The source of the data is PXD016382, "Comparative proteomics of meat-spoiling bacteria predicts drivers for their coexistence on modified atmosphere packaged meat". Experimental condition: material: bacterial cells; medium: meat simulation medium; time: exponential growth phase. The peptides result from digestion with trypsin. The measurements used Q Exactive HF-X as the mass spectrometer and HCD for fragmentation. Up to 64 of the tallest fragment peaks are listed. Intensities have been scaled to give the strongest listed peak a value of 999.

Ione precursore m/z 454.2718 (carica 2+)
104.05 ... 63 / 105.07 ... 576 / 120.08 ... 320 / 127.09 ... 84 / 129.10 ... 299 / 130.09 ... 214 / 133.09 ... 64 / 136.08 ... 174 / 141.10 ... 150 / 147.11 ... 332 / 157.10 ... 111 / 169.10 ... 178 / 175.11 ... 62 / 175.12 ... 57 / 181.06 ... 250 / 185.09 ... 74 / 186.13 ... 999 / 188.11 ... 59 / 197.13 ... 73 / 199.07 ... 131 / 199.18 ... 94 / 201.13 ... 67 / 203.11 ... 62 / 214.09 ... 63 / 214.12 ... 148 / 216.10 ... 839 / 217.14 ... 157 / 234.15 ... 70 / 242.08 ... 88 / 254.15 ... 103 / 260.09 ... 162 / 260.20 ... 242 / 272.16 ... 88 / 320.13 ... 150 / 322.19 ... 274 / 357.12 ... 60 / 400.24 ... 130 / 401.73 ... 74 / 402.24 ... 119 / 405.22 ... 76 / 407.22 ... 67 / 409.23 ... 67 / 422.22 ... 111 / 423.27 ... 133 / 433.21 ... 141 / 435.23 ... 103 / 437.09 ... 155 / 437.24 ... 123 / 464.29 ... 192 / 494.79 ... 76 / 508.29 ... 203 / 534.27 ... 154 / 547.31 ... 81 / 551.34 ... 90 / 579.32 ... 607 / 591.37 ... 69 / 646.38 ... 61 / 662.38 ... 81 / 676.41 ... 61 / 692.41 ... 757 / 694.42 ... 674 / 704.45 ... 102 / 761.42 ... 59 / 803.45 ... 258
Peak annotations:
186.13  a2
694.42  y6
147.11  y1
129.10  y1-H2O
260.20  y2
130.09  y1-NH3
136.08  immonium Y
214.12  b2
423.27  y3
435.23  internal GTLY
254.15  internal GTL-H2O
272.16  internal GTL
676.41  y6-H2O
761.42  b7
Candidate: NVGTLYLK
Estimated confidence: 99%
Modifications: none
Formula: C42H70N10O12
Calculated monoisotopic mass: 906.5175 Da
Error: +12.7 ppm
Intensity explained: 31%
Cleavages seen: 4 of 7
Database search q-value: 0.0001
Protein match: Bacteriocin immunity protein (KII88_04230, A0AB35FYU9)